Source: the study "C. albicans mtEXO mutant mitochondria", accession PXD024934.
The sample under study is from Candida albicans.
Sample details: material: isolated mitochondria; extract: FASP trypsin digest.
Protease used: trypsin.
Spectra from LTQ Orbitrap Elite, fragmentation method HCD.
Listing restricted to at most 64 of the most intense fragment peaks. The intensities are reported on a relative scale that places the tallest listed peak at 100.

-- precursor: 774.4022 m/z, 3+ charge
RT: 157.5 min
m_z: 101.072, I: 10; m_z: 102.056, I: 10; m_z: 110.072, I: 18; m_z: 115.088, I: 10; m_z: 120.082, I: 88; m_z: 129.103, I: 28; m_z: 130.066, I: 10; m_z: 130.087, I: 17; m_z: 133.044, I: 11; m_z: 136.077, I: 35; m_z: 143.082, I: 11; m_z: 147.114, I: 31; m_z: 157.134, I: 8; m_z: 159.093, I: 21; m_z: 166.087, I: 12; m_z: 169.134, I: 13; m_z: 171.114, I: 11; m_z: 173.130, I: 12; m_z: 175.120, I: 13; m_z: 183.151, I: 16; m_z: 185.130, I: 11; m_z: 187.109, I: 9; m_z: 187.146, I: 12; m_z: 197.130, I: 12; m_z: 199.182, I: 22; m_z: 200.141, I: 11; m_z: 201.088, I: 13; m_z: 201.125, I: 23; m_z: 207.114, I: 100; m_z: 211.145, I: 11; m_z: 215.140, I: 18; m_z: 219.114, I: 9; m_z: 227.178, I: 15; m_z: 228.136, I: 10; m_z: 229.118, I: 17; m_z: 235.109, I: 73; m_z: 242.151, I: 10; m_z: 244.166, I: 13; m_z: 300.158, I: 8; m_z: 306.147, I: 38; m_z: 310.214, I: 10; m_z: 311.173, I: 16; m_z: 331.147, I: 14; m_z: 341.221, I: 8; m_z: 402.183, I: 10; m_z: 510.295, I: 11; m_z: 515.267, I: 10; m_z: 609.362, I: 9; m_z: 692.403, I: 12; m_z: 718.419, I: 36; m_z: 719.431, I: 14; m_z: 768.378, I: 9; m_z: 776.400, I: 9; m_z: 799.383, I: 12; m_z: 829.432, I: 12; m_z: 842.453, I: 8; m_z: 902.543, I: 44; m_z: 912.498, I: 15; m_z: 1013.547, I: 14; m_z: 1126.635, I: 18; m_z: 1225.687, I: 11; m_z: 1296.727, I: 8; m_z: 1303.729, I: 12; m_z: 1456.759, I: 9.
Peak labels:
207.114,a2
120.082,imm(F)
235.109,b2
306.147,b3
718.419,y6
147.114,y1
129.103,y1-H2O
201.125,int(DL-CO)
1126.635,y10
110.072,imm(H)
215.140,int(LT)
130.087,y1-NH3
229.118,int(DL)
912.498,y8
331.147,int(GIC[Carbamidomethyl])
1013.547,y9
197.130,int(LT-H2O)
187.146,int(LT-CO)
133.044,imm(C(cam))
143.082,int(AA)
171.114,int(GI)
228.136,int(GGI)
115.088,int(AA-CO)
402.183,int(GIC[Carbamidomethyl]A)
1456.759,y13
219.114,int(FA)
1296.727,y12
842.453,y16^2+
Possible peptides:
* SFAAGGFGGIC[Carbamidomethyl]AVLTGHPFDLVK (confidence 0.99)
Modified residues: carbamidomethylation on C11
Elemental formula: C107H161N27O29S
Calculated monoisotopic mass: 2320.1674 Da
Mass error: +7.5 ppm
Intensity explained: 58%
Backbone bonds with an ion: 10 of 22
Protein's organism: Candida albicans